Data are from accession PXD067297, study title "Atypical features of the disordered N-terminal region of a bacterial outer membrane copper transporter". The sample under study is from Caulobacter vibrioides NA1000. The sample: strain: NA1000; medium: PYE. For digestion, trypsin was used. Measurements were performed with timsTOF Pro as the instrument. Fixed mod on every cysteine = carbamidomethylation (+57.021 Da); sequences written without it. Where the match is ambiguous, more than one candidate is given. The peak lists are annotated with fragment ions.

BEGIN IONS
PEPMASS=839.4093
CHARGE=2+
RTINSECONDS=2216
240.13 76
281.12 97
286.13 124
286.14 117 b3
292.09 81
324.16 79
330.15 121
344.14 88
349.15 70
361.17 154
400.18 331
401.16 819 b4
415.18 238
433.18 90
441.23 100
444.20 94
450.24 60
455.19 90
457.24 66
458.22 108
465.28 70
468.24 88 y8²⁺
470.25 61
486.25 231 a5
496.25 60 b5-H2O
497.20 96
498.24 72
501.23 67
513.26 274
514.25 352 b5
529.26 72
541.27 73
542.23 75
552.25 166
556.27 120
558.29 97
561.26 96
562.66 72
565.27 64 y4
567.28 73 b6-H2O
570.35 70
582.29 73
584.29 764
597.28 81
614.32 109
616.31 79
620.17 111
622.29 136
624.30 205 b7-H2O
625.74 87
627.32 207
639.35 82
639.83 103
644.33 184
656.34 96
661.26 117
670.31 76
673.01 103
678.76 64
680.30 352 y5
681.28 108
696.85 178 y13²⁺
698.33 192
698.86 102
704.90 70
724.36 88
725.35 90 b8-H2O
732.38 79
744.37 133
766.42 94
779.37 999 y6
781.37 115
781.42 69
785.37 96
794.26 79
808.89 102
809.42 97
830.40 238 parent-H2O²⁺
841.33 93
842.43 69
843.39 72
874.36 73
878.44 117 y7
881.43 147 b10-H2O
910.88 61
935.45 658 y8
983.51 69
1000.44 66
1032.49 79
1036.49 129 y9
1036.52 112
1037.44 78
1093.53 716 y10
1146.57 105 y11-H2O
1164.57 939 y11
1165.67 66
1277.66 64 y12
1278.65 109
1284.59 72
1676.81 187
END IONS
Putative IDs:
#1 DVAN[Deamidated]IAGTGVVDQDFR: 0.90
#2 DVANIAGTGVVDQDFR at M+1: 0.05
The 1 Da shift has two readings: isotope or deamidation.
Mods: deamidation on N4; Chemical formula: C71H112N20O27; Theoretical neutral mass: 1676.8006 Da; Precursor error: +2.1 ppm; Bonds covered: 10 of 15; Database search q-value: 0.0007; Source protein: Beta-barrel porin type 2 (CCNA_00162, A0A0H3C3X1); Residues: 199-214; Organism: Caulobacter vibrioides; Order not shown by the fragments: D1-A3, Q13-R16